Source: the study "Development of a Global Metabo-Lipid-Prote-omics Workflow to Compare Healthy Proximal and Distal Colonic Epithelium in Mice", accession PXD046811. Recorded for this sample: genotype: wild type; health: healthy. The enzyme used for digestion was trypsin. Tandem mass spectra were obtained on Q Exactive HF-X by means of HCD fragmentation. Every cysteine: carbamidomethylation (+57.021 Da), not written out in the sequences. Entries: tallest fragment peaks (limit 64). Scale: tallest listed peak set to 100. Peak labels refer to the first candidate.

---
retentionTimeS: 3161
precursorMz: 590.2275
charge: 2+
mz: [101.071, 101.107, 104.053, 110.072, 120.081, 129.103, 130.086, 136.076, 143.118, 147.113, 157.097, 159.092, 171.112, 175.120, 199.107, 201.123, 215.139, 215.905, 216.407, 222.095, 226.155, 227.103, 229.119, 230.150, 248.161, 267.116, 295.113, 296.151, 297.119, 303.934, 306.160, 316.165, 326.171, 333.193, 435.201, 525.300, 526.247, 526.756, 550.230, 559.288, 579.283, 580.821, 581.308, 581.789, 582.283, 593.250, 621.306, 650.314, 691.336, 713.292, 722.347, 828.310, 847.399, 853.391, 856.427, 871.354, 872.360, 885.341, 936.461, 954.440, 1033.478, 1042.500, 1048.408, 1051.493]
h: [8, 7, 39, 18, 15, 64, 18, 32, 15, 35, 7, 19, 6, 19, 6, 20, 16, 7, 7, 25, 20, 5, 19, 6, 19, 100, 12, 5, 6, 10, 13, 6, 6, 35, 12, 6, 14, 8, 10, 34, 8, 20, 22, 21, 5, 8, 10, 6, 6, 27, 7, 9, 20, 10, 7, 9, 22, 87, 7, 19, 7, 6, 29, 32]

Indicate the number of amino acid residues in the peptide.
Its length is 9 residues.

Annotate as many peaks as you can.
175.120: y1
306.160: y2
435.201: y3
550.230: y4
713.292: y5
828.310: y6
885.341: y7
1048.408: y8
295.113: b2
267.116: a2
104.053: Imm-M
136.076: Imm-Y

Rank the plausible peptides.
* MYGDYDEMR	99%
Probably mixed in: KPTMYPEWK, 2+, precursor 590.30. Ions: y1 147.113, b2 226.155, y2 333.193, y4 559.288, b5 621.306, y5 722.347, b7 847.399, y6 853.391, y7 954.440, b8 1033.478, y8 1051.493